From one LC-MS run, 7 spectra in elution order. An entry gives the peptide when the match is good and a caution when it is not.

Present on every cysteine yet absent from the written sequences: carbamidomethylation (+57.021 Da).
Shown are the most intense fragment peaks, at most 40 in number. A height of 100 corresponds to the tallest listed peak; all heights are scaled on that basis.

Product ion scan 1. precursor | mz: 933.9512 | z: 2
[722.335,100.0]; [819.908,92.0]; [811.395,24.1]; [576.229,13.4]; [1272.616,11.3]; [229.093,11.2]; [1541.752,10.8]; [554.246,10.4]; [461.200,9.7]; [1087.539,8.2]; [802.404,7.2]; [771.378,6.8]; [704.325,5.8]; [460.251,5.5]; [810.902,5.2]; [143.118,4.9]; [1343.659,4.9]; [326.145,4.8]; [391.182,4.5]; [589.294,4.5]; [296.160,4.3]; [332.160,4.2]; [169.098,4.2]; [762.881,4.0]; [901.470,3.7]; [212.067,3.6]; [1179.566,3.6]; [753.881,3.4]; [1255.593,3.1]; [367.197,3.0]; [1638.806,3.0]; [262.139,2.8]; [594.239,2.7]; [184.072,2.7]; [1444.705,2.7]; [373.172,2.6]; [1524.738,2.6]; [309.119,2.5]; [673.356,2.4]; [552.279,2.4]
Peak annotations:
460.251	y4
589.294	y5 +E
802.404	y7 +NV
901.470	y8 +V
1087.539	y10 +GE
1272.616	y12 +GQ
1343.659	y13 +A
1444.705	y14 +T
1541.752	y15 +P
771.378	y15^2
1638.806	y16 +P
819.908	y16^2
229.093	b2 +NN
326.145	b3 +P
1255.593	y12-17
1524.738	y15-17
810.902	y16-18^2
811.395	y16-17^2
212.067	b2-17
309.119	b3-17
296.160	int PPT
367.197	int PPTA
552.279	int PPTAGQ
Rank 1: NNPPTAGQGEVNVEQK[+14.0157]GN
Conf.: 85%
Explained intensity: 56% | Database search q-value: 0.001

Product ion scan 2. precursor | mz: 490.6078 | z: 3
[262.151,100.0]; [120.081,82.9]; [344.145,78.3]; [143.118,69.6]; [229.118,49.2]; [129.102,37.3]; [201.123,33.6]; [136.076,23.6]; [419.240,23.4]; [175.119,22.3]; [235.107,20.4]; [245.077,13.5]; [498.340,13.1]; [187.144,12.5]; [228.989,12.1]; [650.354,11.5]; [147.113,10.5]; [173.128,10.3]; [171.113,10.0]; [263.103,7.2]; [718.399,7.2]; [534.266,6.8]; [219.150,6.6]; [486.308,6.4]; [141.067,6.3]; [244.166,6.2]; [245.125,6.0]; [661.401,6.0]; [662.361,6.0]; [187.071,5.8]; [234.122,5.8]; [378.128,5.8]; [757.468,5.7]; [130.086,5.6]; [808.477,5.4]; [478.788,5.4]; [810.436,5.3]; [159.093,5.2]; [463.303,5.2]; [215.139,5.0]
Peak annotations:
147.113	y1 +K
757.468	y6
478.788	y8^2 +AQ
650.354	y11^2 +DDI
171.113	b2 +GI
662.361	b12^2
129.102	y1-18
130.086	y1-17
143.118	a2
344.145	int IDD
120.081	Imm-F
Rank 1: GIDDIAQHFLAK[+14.0157]K
Conf.: 35%

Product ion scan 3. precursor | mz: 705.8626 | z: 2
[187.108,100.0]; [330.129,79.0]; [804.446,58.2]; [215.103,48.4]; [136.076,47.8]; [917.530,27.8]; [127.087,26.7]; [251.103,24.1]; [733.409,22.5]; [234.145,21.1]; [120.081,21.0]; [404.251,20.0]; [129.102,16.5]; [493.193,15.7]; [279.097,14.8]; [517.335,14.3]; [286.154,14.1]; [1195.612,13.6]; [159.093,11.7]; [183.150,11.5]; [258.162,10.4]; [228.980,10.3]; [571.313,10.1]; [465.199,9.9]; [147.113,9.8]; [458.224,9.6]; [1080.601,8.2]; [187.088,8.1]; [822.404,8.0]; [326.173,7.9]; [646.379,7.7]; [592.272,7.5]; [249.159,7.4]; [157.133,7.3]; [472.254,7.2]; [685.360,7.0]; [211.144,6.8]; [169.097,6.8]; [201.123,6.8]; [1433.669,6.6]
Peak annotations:
147.113	y1 +K
234.145	y2 +S
404.251	y4 +GI
517.335	y5 +L
646.379	y6 +E
733.409	y7 +S
804.446	y8 +A
917.530	y9 +I
1080.601	y10 +Y
1195.612	y11 +D
215.103	b2 +DV
330.129	b3 +D
493.193	b4 +Y
129.102	y1-18
187.108	a2
465.199	a4
201.123	int IS
251.103	int DY-28
279.097	int DY
136.076	Imm-Y
Rank 1: DVDYIASELGISK with an M+1 precursor
Conf.: 99%
Explained intensity: 73% | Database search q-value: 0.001

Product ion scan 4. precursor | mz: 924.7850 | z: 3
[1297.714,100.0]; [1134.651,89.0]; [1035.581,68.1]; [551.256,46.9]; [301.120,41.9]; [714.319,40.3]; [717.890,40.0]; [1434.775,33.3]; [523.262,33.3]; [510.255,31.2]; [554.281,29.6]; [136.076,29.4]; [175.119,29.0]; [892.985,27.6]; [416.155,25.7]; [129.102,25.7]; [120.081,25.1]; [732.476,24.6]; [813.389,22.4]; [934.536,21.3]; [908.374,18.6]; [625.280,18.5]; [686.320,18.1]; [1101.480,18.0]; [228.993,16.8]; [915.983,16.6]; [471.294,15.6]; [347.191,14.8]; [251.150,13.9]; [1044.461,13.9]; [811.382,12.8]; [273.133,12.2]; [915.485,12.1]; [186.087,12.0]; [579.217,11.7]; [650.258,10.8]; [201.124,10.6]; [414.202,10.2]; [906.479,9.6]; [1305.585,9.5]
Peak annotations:
175.119	y1 +R
1044.461	y8
1101.480	y9 +G
551.256	y9^2
1305.585	y11 +GF
120.081	Imm-F
136.076	Imm-Y
Rank 1: KVGVGLAYYLEICGFGPYEYSETR with an M+1 precursor
Conf.: 60%

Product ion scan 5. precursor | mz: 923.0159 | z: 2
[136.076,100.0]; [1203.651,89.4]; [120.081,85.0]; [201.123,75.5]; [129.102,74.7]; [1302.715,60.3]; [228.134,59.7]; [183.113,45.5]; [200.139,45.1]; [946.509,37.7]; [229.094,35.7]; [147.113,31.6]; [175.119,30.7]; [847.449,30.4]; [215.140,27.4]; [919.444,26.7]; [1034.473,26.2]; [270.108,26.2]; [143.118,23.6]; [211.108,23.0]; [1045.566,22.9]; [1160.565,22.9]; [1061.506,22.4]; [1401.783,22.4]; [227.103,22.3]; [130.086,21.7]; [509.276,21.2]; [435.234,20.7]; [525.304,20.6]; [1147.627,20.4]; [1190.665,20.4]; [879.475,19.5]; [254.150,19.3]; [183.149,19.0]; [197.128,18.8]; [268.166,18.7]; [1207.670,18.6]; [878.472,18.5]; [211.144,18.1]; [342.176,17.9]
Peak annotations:
175.119	y1 +R
435.234	y3 +PY
847.449	y8
946.509	y9 +V
1045.566	y10 +V
1203.651	y12 +GT
1302.715	y13 +V
1401.783	y14 +V
254.150	b3-18
525.304	b6-18
342.176	int GNLG
136.076	Imm-Y
Rank 1: GTITAVVGTVVGNLGAPYR
Conf.: 90%
Explained intensity: 35% | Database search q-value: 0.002 | Specificity: one end was not made by the enzyme

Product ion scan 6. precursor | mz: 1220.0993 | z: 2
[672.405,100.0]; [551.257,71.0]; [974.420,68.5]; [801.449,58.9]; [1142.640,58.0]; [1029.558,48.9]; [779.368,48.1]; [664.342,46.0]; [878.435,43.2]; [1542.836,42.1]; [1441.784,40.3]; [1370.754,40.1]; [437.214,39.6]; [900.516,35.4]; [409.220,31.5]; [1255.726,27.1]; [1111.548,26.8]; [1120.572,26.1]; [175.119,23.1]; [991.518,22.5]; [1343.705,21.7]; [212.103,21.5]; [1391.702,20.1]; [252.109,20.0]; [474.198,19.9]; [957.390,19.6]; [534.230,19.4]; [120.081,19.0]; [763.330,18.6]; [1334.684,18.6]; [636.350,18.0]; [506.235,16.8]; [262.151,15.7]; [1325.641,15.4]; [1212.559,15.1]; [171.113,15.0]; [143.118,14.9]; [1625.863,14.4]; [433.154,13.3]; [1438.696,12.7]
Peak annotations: nothing assigned
Rank 1: none found

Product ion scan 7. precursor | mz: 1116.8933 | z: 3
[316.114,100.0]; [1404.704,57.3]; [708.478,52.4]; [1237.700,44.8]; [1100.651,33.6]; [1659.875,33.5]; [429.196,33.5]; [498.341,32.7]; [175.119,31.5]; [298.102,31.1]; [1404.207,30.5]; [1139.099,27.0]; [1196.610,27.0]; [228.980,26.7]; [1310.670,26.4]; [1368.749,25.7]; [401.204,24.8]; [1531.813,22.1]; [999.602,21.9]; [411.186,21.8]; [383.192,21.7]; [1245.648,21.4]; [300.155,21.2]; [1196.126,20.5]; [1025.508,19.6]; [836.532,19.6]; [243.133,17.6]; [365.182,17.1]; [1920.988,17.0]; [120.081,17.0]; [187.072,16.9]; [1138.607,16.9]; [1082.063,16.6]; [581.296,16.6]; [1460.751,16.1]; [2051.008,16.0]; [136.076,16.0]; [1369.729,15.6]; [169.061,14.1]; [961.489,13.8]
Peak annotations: nothing assigned
Rank 1: no confident match

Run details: Conditions of this sample: organism: Metallosphaera javensis and Candidatus Micrarchaeota ARM-1; material: whole cells; treatment: co-culture with symbiont ARM-1. Cleavage enzyme: trypsin. Spectra from Orbitrap Exploris 480, fragmentation method HCD.